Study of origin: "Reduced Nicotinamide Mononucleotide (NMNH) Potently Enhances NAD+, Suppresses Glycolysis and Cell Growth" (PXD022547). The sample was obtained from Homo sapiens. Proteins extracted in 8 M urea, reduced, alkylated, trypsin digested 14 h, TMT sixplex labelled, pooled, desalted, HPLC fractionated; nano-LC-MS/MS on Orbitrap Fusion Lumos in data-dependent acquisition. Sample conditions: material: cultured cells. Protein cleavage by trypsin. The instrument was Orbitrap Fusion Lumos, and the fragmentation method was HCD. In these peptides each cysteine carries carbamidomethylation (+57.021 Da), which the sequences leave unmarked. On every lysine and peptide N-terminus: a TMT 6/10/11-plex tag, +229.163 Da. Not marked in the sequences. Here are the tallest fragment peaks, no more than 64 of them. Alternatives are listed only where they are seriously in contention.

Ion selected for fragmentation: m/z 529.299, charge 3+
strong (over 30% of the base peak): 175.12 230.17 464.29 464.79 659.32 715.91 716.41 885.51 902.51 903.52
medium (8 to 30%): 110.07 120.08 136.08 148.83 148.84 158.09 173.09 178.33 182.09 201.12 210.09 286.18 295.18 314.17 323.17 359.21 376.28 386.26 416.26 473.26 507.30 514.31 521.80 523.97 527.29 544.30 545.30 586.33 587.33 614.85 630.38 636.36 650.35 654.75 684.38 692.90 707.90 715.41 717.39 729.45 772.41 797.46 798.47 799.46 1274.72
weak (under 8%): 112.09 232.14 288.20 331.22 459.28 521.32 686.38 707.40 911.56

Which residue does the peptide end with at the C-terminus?
Arginine, i.e. R.

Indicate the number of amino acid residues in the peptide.
Number of residues: 11.

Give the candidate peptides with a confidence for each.
- ENADIIREQIR (confidence 0.99)

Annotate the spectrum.
175.12	y1+
288.20	y2+
416.26	y3+
545.30	y4+
464.29	y7++
521.80	y8++
359.21	b1+
473.26	b2+
544.30	b3+
659.32	b4+
772.41	b5+
158.09	y1-NH3+
527.29	y4-H2O+
684.38	y5-NH3+
797.46	y6-NH3+
331.22	a1+
112.09	imm R-NH3
230.17	intact tag